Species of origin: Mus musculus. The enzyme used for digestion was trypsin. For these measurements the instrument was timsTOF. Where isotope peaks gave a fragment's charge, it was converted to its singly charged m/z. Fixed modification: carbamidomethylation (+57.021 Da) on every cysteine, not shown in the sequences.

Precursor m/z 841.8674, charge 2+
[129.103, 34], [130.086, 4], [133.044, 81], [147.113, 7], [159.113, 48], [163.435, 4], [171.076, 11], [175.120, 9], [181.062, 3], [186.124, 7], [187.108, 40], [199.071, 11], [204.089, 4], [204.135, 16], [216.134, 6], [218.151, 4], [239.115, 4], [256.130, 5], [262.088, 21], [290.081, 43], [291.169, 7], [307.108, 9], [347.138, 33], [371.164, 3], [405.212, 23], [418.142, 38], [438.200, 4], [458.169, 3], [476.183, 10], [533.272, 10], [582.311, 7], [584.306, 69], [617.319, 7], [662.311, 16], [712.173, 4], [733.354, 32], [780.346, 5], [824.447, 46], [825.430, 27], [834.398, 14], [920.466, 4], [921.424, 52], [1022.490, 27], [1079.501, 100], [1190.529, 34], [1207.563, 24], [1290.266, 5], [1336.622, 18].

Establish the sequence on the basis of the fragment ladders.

Since the precursor at m/z 841.8674 has charge 2+, its neutral mass is 1681.720 Da.

y-ion ladder, read starting at the C-terminus, from H2O plus a proton (19.018):
y1 147.113: +128.095 = K
y2 204.135: +57.022 = G
y3 291.169: +87.034 = S
y4 405.212: +114.043 = N
y5 533.272: +128.060 = Q
y6 662.311: +129.039 = E
y7 733.354: +71.043 = A
y8 834.398: +101.044 = T
y9 921.424: +87.026 = S
y10 1022.490: +101.066 = T
y11 1079.501: +57.011 = G
y12 1207.563: +128.062 = Q
y13 1336.622: +129.059 = E
How far from the last y ion to MH+? 346.11 = a gap consistent with C(+57.02) + W

b ladder, read from the N-terminal end, beginning with a proton (1.007):
b2 187.108: +186.101 = a gap consistent with S + V
b3 347.138: +160.030 = C(+57.02)
b4 476.183: +129.045 = E

These steps get as far as <186.101>CEQGTSTAEQNSGK, leaving the gaps open.

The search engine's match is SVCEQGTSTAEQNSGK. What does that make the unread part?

SV accounts for the 186.101 gap (calc. 186.100).
The peptide's calculated mass is 1681.721 Da.

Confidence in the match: confident, 99%
Ion assignments:
147.11	y1
204.14	y2
291.17	y3
405.21	y4
533.27	y5
662.31	y6
733.35	y7
834.40	y8
921.42	y9
1022.49	y10
1079.50	y11
1207.56	y12
1336.62	y13
187.11	b2
347.14	b3
476.18	b4
129.10	y1-H2O
130.09	y1-NH3
186.12	y2-H2O
1190.53	y12-NH3
458.17	b4-H2O
159.11	a2
262.09	internal CE-CO
290.08	internal CE
418.14	internal CEQ
133.04	C(cam) immonium